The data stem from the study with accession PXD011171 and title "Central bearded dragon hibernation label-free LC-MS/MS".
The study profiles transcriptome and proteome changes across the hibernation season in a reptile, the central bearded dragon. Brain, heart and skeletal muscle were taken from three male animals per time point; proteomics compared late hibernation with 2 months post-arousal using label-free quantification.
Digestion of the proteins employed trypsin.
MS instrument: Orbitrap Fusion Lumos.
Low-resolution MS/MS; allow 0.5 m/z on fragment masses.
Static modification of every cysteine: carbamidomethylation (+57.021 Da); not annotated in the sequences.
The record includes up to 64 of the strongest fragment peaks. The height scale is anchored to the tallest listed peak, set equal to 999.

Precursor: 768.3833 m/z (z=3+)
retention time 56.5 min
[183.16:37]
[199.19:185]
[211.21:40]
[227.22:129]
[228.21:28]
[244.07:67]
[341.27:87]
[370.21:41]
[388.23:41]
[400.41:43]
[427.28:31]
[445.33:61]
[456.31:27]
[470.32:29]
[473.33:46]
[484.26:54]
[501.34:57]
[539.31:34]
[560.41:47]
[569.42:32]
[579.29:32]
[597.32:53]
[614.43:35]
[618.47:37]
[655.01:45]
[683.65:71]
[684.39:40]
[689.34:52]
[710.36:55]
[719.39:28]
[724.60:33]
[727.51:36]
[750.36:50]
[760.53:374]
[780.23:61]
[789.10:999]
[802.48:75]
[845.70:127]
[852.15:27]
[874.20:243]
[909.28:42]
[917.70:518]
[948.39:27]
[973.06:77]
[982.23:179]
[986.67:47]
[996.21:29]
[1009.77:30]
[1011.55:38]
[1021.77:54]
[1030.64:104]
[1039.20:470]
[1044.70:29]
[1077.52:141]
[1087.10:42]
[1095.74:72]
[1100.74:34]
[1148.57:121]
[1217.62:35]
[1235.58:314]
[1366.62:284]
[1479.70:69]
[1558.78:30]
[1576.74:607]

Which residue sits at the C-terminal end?
K = lysine.

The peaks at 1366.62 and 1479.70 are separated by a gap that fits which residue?
A gap of 113.08 fits leucine or isoleucine (L/I), residue mass 113.08.

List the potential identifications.
ILNESGLPIMSACDLEDAARK - secure

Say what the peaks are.
y14++ = 789.10, y14 = 1576.74, y17++ = 917.70, y19++ = 1039.20, y11 = 1235.58, y12 = 1366.62, y16++ = 874.20, a2 = 199.19, y18++ = 982.23, y9 = 1077.52, b2 = 227.22, y15++ = 845.70, y10 = 1148.57, b3 = 341.27, y18-H2O++ = 973.06, y7 = 802.48, y20++ = 1095.74, y13 = 1479.70, y4 = 445.33, b7-NH3 = 710.36, b6-NH3 = 597.32, y6 = 689.34, y5 = 560.41, y11++ = 618.47, b7 = 727.51, b6 = 614.43, y11-H2O = 1217.62, b11-H2O++ = 569.42, y4-H2O = 427.28, y14-H2O = 1558.78, b4 = 470.32

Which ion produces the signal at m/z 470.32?
The m/z 470.32 peak is b4, meaning the first 4 residues (ILNE), charge 1+.

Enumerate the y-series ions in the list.
y4, y5, y6, y7, y9, y10, y11, y12, y13, y14, y15, y16, y17, y18, y19 and y20.

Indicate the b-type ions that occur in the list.
b2, b3, b4, b6 and b7.

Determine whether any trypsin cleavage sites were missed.
1: after R20.